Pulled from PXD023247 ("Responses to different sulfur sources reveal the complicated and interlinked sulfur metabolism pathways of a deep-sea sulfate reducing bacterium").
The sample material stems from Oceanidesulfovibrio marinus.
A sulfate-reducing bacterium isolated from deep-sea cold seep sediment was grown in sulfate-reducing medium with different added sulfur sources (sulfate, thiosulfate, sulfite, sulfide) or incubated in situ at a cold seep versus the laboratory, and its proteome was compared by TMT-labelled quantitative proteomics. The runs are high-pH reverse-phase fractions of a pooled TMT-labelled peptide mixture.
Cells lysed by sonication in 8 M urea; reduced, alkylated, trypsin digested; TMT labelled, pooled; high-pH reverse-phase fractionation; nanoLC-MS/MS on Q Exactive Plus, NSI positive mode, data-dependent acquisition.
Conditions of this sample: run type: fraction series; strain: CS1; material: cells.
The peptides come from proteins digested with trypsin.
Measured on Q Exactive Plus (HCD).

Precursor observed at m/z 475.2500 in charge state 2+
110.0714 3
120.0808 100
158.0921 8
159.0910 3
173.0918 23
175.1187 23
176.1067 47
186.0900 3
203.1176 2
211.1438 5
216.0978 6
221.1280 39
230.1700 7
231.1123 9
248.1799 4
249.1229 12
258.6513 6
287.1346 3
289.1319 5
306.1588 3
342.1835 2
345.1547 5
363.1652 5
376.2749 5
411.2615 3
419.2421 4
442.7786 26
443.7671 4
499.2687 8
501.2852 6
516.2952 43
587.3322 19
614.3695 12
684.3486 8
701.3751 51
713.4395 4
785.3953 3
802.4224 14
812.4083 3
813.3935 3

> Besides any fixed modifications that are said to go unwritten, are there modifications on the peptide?
Nope.

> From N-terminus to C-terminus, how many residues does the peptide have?
It has 8 residues.

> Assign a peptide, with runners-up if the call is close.
1. FTNAPLMR | 99%

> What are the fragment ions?
immonium F at 120.0808; y(1)-NH3 at 158.0921; y(1) at 175.1187; internal PL at 211.1438; internal TN at 216.0978; a(2) at 221.1280; b(2)-H2O at 231.1123; b(2) at 249.1229; y(4)++ at 258.6513; internal TNA at 287.1346; y(2)-NH3 at 289.1319; y(2) at 306.1588; internal PLM at 342.1835; b(3)-H2O at 345.1547; b(3) at 363.1652; y(3) at 419.2421; y(4)-NH3 at 499.2687; y(4) at 516.2952; y(5) at 587.3322; y(6)-NH3 at 684.3486; y(6) at 701.3751; y(7)-NH3 at 785.3953; y(7) at 802.4224

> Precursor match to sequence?
The mass error is +0.3 ppm, as the calculated m/z is 475.2498.

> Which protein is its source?
Uncharacterized protein (DQK91_10590, A0A6P1ZGX4), residues 74 to 81.

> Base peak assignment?
The ion immonium F accounts for m/z 120.0808: the immonium ion of phenylalanine.

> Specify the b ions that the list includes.
b2 and b3.